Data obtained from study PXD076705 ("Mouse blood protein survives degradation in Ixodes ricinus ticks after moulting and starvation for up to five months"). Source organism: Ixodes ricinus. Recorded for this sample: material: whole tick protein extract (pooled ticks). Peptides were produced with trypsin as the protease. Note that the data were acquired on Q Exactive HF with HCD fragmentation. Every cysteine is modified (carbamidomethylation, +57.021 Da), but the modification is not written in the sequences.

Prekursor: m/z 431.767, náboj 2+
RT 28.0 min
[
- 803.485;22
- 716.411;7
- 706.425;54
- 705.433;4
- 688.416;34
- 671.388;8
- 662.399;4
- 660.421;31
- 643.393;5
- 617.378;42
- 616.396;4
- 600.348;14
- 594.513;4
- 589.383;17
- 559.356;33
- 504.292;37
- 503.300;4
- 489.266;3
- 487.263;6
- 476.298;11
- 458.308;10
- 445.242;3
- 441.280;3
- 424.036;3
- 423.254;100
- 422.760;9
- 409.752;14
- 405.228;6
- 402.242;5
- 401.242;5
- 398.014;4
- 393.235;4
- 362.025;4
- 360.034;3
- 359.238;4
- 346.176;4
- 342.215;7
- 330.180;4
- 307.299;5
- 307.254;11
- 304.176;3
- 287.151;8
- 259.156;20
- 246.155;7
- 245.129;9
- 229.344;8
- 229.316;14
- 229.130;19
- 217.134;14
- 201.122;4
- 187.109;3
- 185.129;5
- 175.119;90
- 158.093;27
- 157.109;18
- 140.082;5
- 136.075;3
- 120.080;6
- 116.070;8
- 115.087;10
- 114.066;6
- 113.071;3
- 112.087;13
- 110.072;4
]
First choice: RFTVLAR - 99%
Molecular formula: C39H67N13O9
Calculated mass: 861.5185 Da
Observed mass: 861.519 Da
Interpreted peaks: 175.119 (y1), 246.155 (y2), 359.238 (y3), 458.308 (y4), 559.356 (y5), 706.425 (y6), 304.176 (b2), 405.228 (b3), 504.292 (b4), 617.378 (b5), 688.416 (b6), 157.109 (y1-H2O), 158.093 (y1-NH3), 229.130 (y2-NH3), 342.215 (y3-NH3), 441.280 (y4-NH3), 287.151 (b2-NH3), 487.263 (b4-NH3), 600.348 (b5-NH3), 671.388 (b6-NH3), 476.298 (a4), 589.383 (a5), 660.421 (a6), 422.760 (precursor-H2O²⁺), 423.254 (precursor-NH3²⁺), 185.129 (int. LA), 201.122 (int. TV), 112.087 (imm(R-NH3)), 120.080 (imm(F))